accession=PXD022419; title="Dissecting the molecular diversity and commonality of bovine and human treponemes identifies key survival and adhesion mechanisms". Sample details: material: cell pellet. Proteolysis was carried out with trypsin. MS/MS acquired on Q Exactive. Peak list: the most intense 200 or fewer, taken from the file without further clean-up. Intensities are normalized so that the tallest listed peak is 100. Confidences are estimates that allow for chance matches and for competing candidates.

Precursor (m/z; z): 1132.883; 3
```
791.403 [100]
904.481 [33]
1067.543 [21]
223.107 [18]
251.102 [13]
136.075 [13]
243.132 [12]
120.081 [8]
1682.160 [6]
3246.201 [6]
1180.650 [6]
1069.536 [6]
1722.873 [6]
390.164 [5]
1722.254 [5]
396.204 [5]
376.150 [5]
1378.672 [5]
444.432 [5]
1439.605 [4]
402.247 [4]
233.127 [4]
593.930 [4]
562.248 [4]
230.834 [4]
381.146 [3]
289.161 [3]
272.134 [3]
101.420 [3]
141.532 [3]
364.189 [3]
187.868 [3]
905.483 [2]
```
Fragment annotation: 289.161 y2, 402.247 y3, 791.403 y6, 396.204 y6 2+, 904.481 y7, 1067.543 y8, 1180.650 y9, 251.102 b2, 364.189 b3, 272.134 y2-NH3, 562.248 b5-H2O, 223.107 a2, 243.132 int. LE, 376.150 int. M[Oxidation]DL, 390.164 int. PYE, 120.081 imm(F), 136.075 imm(Y), 905.483 y7 13C
Hits:
1. SYLESISTEELFQLANEM[Oxidation]DLYLPYELNR 0.90
Chemical formula: C152H230N34O52S
Source protein: DUF4912 domain-containing protein (FUT82_06125, A0A0B7GQR7)
Order not shown by the fragments: S1-Y2, E4-D19, P23-E25, N27-R28